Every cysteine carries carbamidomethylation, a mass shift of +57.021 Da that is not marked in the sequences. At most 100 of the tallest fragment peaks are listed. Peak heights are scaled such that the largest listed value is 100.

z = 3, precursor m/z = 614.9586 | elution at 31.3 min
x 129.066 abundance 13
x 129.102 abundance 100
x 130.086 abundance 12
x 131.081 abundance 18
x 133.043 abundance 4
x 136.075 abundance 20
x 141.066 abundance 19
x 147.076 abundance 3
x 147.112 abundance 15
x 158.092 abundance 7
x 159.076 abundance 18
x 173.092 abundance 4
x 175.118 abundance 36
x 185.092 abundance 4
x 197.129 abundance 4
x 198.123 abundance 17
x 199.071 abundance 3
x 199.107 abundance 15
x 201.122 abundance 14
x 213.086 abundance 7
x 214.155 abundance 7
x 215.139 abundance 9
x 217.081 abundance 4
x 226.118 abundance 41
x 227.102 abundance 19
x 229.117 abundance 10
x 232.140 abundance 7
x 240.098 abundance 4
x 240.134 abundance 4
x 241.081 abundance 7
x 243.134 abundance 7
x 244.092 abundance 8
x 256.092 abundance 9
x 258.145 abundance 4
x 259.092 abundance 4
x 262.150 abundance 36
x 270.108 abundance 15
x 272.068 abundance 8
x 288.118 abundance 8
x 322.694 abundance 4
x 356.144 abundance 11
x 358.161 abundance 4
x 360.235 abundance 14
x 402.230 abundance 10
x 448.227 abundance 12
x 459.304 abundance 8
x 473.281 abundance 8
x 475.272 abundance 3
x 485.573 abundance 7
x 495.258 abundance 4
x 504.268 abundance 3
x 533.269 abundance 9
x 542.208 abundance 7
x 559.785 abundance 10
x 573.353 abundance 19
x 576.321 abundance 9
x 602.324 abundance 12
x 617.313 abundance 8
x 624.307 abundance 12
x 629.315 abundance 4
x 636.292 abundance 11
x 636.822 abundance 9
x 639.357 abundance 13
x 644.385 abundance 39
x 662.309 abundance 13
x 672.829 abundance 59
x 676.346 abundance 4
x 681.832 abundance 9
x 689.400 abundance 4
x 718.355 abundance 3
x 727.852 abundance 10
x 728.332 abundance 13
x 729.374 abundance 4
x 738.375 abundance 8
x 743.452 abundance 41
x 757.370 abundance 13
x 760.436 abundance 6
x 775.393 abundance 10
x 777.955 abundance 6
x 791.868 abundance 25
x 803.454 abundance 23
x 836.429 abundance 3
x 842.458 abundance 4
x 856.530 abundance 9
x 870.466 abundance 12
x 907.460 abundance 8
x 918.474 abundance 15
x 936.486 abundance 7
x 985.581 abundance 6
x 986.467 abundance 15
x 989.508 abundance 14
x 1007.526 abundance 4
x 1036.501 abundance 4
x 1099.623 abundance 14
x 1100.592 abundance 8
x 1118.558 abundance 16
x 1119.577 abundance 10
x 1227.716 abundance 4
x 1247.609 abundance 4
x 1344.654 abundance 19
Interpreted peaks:
175.118 → y_1 +R
448.227 → y_3 +SW
576.321 → y_4 +K
689.400 → y_5 +L
803.454 → y_7 +GG
402.230 → y_7 2+
918.474 → y_8 +D
989.508 → y_9 +A
495.258 → y_9 2+
1118.558 → y_10 +E
559.785 → y_10 2+
1247.609 → y_11 +E
624.307 → y_11 2+
1344.654 → y_12 +P
672.829 → y_12 2+
159.076 → b_2 +AS
158.092 → y_1-NH3
727.852 → y_13-H2O 2+
141.066 → b_2-H2O
256.092 → b_3-H2O
131.081 → a_2
244.092 → int ADG
356.144 → int PEE
542.208 → int PEEAD
Best match: ASDPQPEEADGGLKSWR (high, 99%)
Mods: none
Precursor mass error: -0.2 ppm
Matched intensity: 29%
Bonds covered: 11 of 16
Protein: F-actin-capping protein subunit alpha-1 (CAPZA1, P52907)
Taxon: Homo sapiens
Measured neutral mass: 1841.854 Da
Likely co-fragmented peptide: ASEVEVKNEIVANVGKR, 3+, precursor 614.67. Ions: b_3 288.118, y_3 360.235, y_4 459.304, y_6 644.385, y_7 743.452, y_8 856.530, y_9 985.581, y_10 1099.623, y_11 1227.716

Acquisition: This one is from Homo sapiens. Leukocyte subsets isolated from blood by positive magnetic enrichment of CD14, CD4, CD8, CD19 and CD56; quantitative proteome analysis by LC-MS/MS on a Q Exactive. Method used for fragmentation: HCD.